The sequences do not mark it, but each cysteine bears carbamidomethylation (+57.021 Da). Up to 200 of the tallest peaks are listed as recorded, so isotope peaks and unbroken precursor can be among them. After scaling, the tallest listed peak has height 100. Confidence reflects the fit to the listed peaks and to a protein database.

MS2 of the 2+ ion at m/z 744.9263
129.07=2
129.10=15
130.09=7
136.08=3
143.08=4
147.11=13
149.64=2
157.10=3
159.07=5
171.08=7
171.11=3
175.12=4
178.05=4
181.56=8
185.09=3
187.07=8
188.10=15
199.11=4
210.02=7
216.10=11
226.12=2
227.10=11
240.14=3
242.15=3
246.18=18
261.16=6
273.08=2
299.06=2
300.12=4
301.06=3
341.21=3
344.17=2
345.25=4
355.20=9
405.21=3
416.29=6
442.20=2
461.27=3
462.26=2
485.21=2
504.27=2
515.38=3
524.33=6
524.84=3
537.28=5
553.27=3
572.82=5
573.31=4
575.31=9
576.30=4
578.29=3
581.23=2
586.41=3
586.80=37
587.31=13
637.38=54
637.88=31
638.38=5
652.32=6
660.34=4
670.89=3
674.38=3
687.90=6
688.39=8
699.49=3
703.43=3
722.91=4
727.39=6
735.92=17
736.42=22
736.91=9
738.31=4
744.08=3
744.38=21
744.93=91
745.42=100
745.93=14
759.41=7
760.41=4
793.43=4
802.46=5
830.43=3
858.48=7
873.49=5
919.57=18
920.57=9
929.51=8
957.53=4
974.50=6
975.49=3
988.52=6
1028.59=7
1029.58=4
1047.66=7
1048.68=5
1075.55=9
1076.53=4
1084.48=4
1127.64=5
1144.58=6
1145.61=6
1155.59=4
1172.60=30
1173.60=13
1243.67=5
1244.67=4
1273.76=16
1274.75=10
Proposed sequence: NTPEKGYLAVAVVK 99%
Molecular formula: C68H113N17O20 | Theoretical neutral mass: 1487.8348 Da | Mass error: +2.2 ppm | Backbone bonds with an ion: 10 of 13 | Protein match: Serotransferrin (TF, Q29443) | Location: 443-456 | Stretches of unproven order: P3-E4, G6-Y7, L8-A9
Annotated peaks:
745.42: precursor²⁺ isotope
744.93: precursor²⁺
637.38: y12²⁺
637.88: y12²⁺ isotope
736.42: precursor-NH3²⁺
919.57: y9
246.18: y2
735.92: precursor-H2O²⁺
1273.76: y12
129.10: y1-H2O
188.10: a2
745.93: precursor²⁺ 2nd isotope
147.11: y1
216.10: b2
920.57: y9 isotope
355.20: internal-PEK
130.09: y1-NH3
1047.66: y10
974.50: b9
1144.58: b11
687.90: y13²⁺
416.29: y4
524.33: y10²⁺
1243.67: b12
537.28: b10²⁺
638.38: y12²⁺ 2nd isotope
1244.67: b12 isotope
345.25: y3
136.08: Y immonium
524.84: y10²⁺ isotope
699.49: y7
553.27: b5-NH3
242.15: internal-AVA
442.20: b4

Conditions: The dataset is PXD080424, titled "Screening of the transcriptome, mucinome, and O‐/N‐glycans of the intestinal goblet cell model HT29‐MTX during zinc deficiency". Material from Homo sapiens was analysed. Digested with trypsin. The instrument in this experiment was Orbitrap Eclipse; ions were fragmented by HCD.